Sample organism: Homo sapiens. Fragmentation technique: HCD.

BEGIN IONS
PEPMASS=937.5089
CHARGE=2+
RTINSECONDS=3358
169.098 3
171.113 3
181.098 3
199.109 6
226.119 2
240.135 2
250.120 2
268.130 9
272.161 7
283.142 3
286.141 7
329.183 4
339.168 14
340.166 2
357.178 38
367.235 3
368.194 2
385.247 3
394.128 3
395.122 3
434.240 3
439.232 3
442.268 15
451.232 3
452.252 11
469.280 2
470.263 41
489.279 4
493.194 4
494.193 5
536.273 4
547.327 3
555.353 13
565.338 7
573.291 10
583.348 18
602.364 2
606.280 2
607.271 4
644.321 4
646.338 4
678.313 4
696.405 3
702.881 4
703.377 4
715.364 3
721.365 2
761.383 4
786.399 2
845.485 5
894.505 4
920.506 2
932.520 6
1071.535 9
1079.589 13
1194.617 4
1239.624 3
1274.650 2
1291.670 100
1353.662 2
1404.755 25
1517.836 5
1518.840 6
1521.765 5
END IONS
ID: PTSAILPDFSGSVISNIR
Match probability: 99%
Modifications: none
Molecular formula: C83H136N22O27
Precursor error: +4.7 ppm
Explained intensity: 77%
Bonds covered: 11 of 17
Source protein: Probable methyltransferase-like protein 25 (METTL25, Q8N6Q8)
Residues: 273-290
Protein's organism: Homo sapiens
Measured neutral mass: 1873.003 Da
Order taken from the database: P1-T2, G11-V13, S15-R18
Identified fragments: y4 489.28, y5 602.36, y8 845.49, y9 932.52, y10 1079.59, y11 1194.62, y12 1291.67, y12^2 646.34, y13 1404.76, y13^2 702.88, y14 1517.84, b2 199.11, b3 286.14, b4 357.18, b5 470.26, b6 583.35, y12-NH3 1274.65, b2-H2O 181.10, b3-H2O 268.13, b4-H2O 339.17, b5-H2O 452.25, b6-H2O 565.34, a2 171.11, a4 329.18, a5 442.27, a6 555.35, internal-SAI 272.16, internal-SAIL 385.25, y13^2 iso1 703.38, y14 iso1 1518.84